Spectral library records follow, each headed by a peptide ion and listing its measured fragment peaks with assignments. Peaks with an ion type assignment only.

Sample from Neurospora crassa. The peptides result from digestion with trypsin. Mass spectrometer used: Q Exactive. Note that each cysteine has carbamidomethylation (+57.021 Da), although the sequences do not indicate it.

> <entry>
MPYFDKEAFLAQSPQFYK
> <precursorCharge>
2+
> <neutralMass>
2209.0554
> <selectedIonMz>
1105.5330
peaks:
• 101.07 = 0.178 imm Q
• 104.05 = 0.360 imm M
• 120.08 = 0.378 imm F
• 129.10 = 0.625 y1-H2O
• 130.09 = 0.160 y1-NH3
• 136.08 = 0.757 imm Y
• 147.11 = 0.403 y1
• 198.12 = 0.091 internal-PQ-CO
• 201.11 = 0.260 a2
• 226.12 = 0.863 internal-PQ
• 229.10 = 0.208 b2
• 233.13 = 0.429 internal-PY-CO
• 244.13 = 0.162 internal-DK
• 261.12 = 0.491 internal-PY
• 283.14 = 0.250 internal-YF-CO
• 310.18 = 0.366 y2
• 311.14 = 0.114 internal-YF
• 313.15 = 0.115 internal-QSP
• 373.19 = 0.416 internal-PQF
• 374.15 = 0.234 b3-H2O
• 392.17 = 0.833 b3
• 408.19 = 0.324 internal-PYF
• 457.25 = 0.451 y3
• 460.22 = 0.105 internal-SPQF
• 523.22 = 0.426 internal-PYFD
• 536.25 = 0.160 internal-PQFY
• 539.23 = 0.133 b4
• 654.26 = 0.289 b5
• 682.35 = 1.000 y5
• 769.39 = 0.394 y6
• 782.35 = 0.095 b6
• 880.43 = 0.173 y7-NH3
• 893.38 = 0.171 b7-H2O
• 897.44 = 0.131 y7
• 911.40 = 0.149 b7
• 968.48 = 0.299 y8
• 982.44 = 0.141 b8
• 1081.57 = 0.244 y9
• 1228.64 = 0.173 y10
• 1242.57 = 0.090 b10
• 1299.68 = 0.185 y11
END
Confidence: near certain

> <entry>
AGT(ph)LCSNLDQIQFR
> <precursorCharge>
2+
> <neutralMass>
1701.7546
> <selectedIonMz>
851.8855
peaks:
• 101.07 = 0.144 a2
• 120.08 = 1.000 imm F
• 129.07 = 0.100 b2
• 133.04 = 0.148 imm C(cam)
• 158.09 = 0.114 y1-NH3
• 175.12 = 0.540 y1
• 212.10 = 0.587 b3-H3PO4
• 310.08 = 0.188 b3
• 322.19 = 0.224 y2
• 325.19 = 0.234 b4-H3PO4
• 450.25 = 0.309 y3
• 485.22 = 0.103 b5-H3PO4
• 563.33 = 0.172 y4
• 691.39 = 0.414 y5
• 806.42 = 0.330 y6
• 919.50 = 0.188 y7
• 1033.54 = 0.200 y8
• 1120.58 = 0.456 y9
• 1280.61 = 0.293 y10
END
Confidence: near certain

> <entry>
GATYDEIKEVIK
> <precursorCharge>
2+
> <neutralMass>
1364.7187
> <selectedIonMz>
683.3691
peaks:
• 101.07 = 0.340 a2
• 102.06 = 0.258 imm E
• 129.07 = 0.332 b2
• 129.10 = 0.907 y1-H2O
• 130.09 = 0.583 y1-NH3
• 136.08 = 1.000 imm Y
• 147.11 = 0.824 y1
• 212.10 = 0.388 b3-H2O
• 230.11 = 0.558 b3
• 260.20 = 0.271 y2
• 359.26 = 0.216 y3
• 380.14 = 0.153 internal-TYD
• 408.14 = 0.177 internal-YDE
• 470.30 = 0.236 y4-H2O
• 616.40 = 0.333 y5
• 619.34 = 0.901 y10++
• 729.48 = 0.158 y6
• 858.52 = 0.215 y7
• 973.56 = 0.453 y8
• 1007.47 = 0.176 b9
• 1136.61 = 0.159 y9
END
Confidence: near certain

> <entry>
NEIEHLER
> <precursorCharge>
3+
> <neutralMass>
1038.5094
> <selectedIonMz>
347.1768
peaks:
• 102.06 = 0.215 imm E
• 110.07 = 0.933 imm H
• 112.09 = 0.061 imm R-NH3
• 158.09 = 0.196 y1-NH3
• 175.12 = 0.996 y1
• 216.10 = 0.091 a2
• 226.08 = 0.058 b2-H2O
• 277.66 = 0.576 y4++
• 304.16 = 0.524 y2
• 333.17 = 0.772 y5-H2O++
• 342.18 = 0.087 y5++
• 398.72 = 0.071 y6++
• 417.25 = 1.000 y3
• 554.31 = 0.380 y4
• 683.34 = 0.214 y5
END
Confidence: near certain

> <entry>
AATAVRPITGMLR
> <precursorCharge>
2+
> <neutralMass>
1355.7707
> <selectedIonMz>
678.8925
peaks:
• 104.05 = 0.116 imm M
• 112.09 = 0.109 imm R-NH3
• 115.09 = 0.199 a2
• 143.08 = 0.158 b2
• 143.12 = 0.077 internal-AV-CO
• 155.08 = 0.076 internal-AT-H2O
• 157.11 = 0.039 y1-H2O
• 158.09 = 0.149 y1-NH3
• 171.11 = 0.104 internal-AV
• 173.09 = 0.102 internal-AT
• 175.12 = 0.837 y1
• 226.12 = 0.253 b3-H2O
• 244.13 = 0.285 b3
• 271.18 = 0.186 y2-NH3
• 287.17 = 0.076 a4
• 297.16 = 0.312 b4-H2O
• 315.17 = 0.271 b4
• 463.77 = 0.041 y8-NH3++
• 476.27 = 0.048 y4
• 542.34 = 0.038 a6
• 570.34 = 0.199 b6
• 577.31 = 0.086 y5
• 669.89 = 0.118 precursor-H2O++
• 670.39 = 0.162 precursor-NH3++
• 770.42 = 0.040 y7-NH3
• 780.47 = 0.042 b8
• 787.45 = 1.000 y7
• 926.52 = 0.332 y8-NH3
• 938.54 = 0.196 b10
• 1025.59 = 0.255 y9-NH3
• 1069.59 = 0.266 b11
• 1096.64 = 0.164 y10-NH3
• 1154.68 = 0.345 a12
• 1182.68 = 0.142 b12
• 1197.68 = 0.103 y11-NH3
END
Confidence: near certain